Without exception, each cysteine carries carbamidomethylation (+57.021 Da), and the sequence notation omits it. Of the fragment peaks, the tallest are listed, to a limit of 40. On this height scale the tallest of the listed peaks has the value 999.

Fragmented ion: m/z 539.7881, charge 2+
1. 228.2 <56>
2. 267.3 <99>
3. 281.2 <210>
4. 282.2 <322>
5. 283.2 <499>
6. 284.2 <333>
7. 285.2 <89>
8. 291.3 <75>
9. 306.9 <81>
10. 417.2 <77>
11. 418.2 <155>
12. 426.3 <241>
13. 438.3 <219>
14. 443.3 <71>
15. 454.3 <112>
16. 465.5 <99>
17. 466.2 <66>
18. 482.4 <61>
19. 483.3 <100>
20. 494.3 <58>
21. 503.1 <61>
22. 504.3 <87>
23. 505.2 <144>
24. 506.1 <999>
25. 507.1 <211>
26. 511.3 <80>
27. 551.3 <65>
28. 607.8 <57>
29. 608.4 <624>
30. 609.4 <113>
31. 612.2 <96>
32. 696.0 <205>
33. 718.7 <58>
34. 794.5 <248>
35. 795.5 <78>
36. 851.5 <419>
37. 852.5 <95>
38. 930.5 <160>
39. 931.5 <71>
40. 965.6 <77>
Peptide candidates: {"LNGWGIFGSK": 0.99}
Mods: none
Mass error: +0.8 ppm
Intensity explained: 41%
Backbone bonds with an ion: 7 of 9
Annotated peaks: 608.4 [y6]; 851.5 [y8]; 794.5 [y7]; 426.3 [y8^2]; 438.3 [y4]; 609.4 [y6 iso1]; 454.3 [b4-17]; 483.3 [y9^2]; 267.3 [b3-18]; 852.5 [y8 iso1]; 285.2 [b3]; 511.3 [b5-17]; 795.5 [y7 iso1]; 965.6 [y9]; 291.3 [y3]; 443.3 [a4]; 551.3 [y5]; 228.2 [b2]

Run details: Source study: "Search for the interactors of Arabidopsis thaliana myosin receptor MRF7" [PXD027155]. Species of origin: Arabidopsis thaliana. Sample details: strain: Col-0; material: whole seedlings; genotype: overexpression of GFP-ΔMRF7 (lacking DUF593); treatment: GFP-Trap pull-down; time: 2 weeks; medium: half-strength MS agar; extract: GFP-Trap co-immunoprecipitate, in-gel trypsin digest. Protein digestion was performed with trypsin. Recorded with CID fragmentation (instrument: LTQ Orbitrap Velos). The fragment scans are low resolution (about ±0.5 m/z).